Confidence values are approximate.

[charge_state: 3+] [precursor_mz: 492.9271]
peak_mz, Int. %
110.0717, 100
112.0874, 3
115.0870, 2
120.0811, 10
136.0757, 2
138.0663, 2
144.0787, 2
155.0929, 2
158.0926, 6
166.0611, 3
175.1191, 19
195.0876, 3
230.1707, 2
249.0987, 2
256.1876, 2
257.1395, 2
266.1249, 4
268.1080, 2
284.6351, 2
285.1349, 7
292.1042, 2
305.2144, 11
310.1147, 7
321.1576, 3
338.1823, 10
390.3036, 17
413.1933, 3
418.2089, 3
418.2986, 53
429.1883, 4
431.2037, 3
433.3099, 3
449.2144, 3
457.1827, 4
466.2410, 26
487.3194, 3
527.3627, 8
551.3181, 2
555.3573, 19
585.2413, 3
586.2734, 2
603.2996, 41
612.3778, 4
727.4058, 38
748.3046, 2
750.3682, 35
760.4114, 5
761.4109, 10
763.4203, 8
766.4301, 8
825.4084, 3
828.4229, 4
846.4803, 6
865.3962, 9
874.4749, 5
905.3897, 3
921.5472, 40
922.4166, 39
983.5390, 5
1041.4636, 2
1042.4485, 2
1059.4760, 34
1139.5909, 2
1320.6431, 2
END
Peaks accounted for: y1 +R 175.1191, y2 +Y 338.1823, y3 +Q 466.2410, y4 +H 603.2996, y5 +F 750.3682, y6 +D 865.3962, y7 +G 922.4166, y8 +H 1059.4760, b1 +[TMTpro]-I 418.2986, b2 +H 555.3573, b3 +G 612.3778, b4 +D 727.4058, b5 +F 874.4749, b7 +HQ 1139.5909, y1-17 158.0926, y2-17 321.1576, y3-17 449.2144, y4-17 586.2734, y7-17 905.3897, y8-18 1041.4636, y8-17 1042.4485, a1 390.3036, a2 527.3627, a5 846.4803, HG internal 195.0876, FH-28 internal 257.1395, HQ internal 266.1249, FH internal 285.1349, HGD internal 310.1147, FHQ internal 413.1933, HQY internal 429.1883, HGDF internal 457.1827, imm. H 110.0717, imm. R-17 112.0874, imm. F 120.0811, imm. Y 136.0757, intact tag 305.2144
Candidates, best first:
1. [TMTpro]-IHGDFHQYR, probability 99%
Share of listed intensity explained: 81% | Backbone bonds with an ion: 8 of 8

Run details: The sample comes from Python bivittatus. The proteins were cleaved with trypsin. The measurements were made on Q Exactive HF-X. Fragment m/z values are singly charged equivalents where a charge could be assigned, and as recorded otherwise.